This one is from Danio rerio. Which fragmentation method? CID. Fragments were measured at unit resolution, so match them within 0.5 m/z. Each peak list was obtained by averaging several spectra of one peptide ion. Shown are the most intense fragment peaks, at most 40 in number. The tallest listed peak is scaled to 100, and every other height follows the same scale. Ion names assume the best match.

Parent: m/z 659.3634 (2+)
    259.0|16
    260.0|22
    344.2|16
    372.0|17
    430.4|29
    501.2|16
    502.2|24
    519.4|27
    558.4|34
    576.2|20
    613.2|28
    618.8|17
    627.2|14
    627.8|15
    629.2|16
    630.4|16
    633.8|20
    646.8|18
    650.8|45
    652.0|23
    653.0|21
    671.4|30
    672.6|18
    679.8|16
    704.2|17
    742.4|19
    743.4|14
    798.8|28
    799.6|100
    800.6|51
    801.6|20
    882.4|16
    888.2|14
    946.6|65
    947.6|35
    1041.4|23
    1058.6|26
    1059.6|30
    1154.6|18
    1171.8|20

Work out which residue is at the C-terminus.
K, that is, lysine.

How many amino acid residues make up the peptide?
13 residues.

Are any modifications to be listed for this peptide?
Yes: oxidation on M5.

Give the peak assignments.
260.0: y2 +LK, 430.4: y4 +AV, 558.4: y5 +Q, 671.4: y6 +L, 799.6: y8 +GA, 946.6: y9 +M[+15.9949], 1059.6: y10 +L, 259.0: b3 +SGN, 519.4: b5 +LM[+15.9949], 576.2: b6 +G, 1058.6: b11, 1171.8: b12 +L, 501.2: b5-H2O, 502.2: b5-NH3, 629.2: b7-H2O, 1041.4: b11-NH3, 1154.6: b12-NH3, 344.2: a4, 372.0: y7 2+ or b4, 742.4: y7 or b8-H2O, 650.8: precursor-H2O 2+, 800.6: y8 isotope, 947.6: y9 isotope

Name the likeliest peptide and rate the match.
{"SGNLM[+15.9949]GALQAVLK": 0.99}

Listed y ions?
y2, y4, y5, y6, y8, y9 and y10.

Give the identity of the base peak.
The peak at m/z 799.6 belongs to y8, i.e. the last 8 residues (GALQAVLK), charge 1+.

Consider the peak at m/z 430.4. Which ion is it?
Ion y4 is the peak at m/z 430.4: the last 4 residues (AVLK), charge 1+.